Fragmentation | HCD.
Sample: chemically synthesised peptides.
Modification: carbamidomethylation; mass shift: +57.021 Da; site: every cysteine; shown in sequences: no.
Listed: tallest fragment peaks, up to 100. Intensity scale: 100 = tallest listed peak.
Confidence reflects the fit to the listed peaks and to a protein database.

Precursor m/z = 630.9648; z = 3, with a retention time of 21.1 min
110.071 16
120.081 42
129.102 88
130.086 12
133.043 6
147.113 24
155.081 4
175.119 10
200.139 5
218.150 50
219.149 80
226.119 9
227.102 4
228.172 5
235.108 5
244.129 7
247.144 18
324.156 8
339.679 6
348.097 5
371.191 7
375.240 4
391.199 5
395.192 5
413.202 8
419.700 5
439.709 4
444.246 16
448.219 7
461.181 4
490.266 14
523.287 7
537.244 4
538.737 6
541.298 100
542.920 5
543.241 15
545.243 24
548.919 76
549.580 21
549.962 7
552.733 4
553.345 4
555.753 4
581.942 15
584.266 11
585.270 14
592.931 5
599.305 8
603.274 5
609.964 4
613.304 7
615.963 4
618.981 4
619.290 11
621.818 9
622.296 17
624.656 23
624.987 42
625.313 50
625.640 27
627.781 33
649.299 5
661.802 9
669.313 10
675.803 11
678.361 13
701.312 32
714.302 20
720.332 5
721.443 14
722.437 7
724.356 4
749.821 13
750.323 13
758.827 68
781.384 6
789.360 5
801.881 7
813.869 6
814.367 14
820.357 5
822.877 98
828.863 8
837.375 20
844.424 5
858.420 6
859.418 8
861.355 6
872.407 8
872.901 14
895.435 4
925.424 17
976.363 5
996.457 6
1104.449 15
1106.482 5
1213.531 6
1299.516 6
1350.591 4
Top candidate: FVKDFSGNASCHPPEAK (confidence 0.99)
Chemical formula: C83H123N23O26S
Bonds covered: 15 of 16
Neutral mass: 1889.873 Da
Labelled peaks: Imm-H = 110.071, Imm-F = 120.081, y1-H2O = 129.102, y1-NH3 = 130.086, Imm-C(cam) = 133.043, y1 = 147.113, y2-H2O = 200.139, y2 = 218.150, a2 = 219.149, int PE = 227.102, int VK = 228.172, int FS = 235.108, int KD = 244.129, b2 = 247.144, int PPE = 324.156, y6++ = 339.679, b3 = 375.240, b7++ = 391.199, int PPEA = 395.192, y7++ = 419.700, b8-NH3++ = 439.709, y4 = 444.246, b8++ = 448.219, b4 = 490.266, y5-H2O = 523.287, y5 = 541.298, y15+++ = 548.919, y10++ = 555.753, y16+++ = 581.942, y11++ = 584.266, y12++ = 627.781, b12++ = 675.803, y6 = 678.361, y13++ = 701.312, b6 = 724.356, y14-H2O++ = 749.821, y14-NH3++ = 750.323, y14++ = 758.827, b7 = 781.384, y15-H2O++ = 813.869, y15-NH3++ = 814.367, y15++ = 822.877, b15-NH3++ = 828.863, b15++ = 837.375, y16++ = 872.407, b16++ = 872.901, b8 = 895.435, y8 = 925.424, y9 = 996.457, b11 = 1213.531, b12 = 1350.591